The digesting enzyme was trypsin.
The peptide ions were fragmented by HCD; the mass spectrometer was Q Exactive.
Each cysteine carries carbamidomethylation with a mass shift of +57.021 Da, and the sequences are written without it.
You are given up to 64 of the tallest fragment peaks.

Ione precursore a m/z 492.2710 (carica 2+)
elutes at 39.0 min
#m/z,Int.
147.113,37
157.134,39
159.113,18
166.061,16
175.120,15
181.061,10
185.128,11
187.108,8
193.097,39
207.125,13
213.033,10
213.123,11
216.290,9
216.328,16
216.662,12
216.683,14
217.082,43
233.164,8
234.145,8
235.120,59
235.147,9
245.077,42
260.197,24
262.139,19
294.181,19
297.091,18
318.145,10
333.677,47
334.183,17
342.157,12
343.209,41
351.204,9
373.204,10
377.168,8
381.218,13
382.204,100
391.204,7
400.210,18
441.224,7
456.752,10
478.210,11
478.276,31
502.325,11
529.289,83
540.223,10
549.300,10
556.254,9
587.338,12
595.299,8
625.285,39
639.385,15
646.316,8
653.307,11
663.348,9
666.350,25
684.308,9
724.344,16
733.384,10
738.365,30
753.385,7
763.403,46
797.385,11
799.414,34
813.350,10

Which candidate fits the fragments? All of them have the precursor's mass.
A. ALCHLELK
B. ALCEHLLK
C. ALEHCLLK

Result: A, ALCHLELK. Number of matched b and y ions: 10 for A, 8 for B and 7 for C.

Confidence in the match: high
Fragment annotation: y1 (147.113); a2 (157.134); b2 (185.128); y2 (260.197); y6-18^2 (391.204); y6^2 (400.210); y7^2 (456.752); y4 (502.325); b5 (595.299); y5 (639.385); b6 (724.344); y6 (799.414)
Probably mixed in: FGHVDQENAPSFK (3+), giving y2 (294.181); b3 (342.157); b4 (441.224); y5 (549.300); b5 (556.254); y6 (663.348); b6 (684.308); b7 (813.350)